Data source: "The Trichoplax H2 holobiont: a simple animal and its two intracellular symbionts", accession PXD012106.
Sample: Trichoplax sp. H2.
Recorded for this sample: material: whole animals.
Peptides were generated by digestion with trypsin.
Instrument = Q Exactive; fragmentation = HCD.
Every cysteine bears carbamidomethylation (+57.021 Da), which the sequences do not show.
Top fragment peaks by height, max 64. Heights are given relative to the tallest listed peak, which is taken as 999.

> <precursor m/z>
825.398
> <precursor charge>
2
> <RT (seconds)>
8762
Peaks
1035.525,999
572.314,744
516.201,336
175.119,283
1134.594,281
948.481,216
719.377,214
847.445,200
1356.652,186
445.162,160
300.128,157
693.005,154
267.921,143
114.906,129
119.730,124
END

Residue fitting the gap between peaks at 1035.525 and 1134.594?
The two peaks differ by 99.069; this matches valine (V), residue mass 99.068.

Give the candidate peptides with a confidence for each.
DTNNAVSTQFPSNVR
ID confidence: 99%
Alternative assignments: nothing close

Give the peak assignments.
175.119: y1, 572.314: y5, 719.377: y6, 847.445: y7, 948.481: y8, 1035.525: y9, 1134.594: y10, 445.162: b4, 516.201: b5, 300.128: int NNA

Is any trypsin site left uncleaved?
No missed cleavages.

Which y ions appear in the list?
y1, y5, y6, y7, y8, y9 and y10.

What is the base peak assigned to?
The peak at m/z 1035.525 is assigned to y9, which represents the last 9 residues (STQFPSNVR), charge 1+.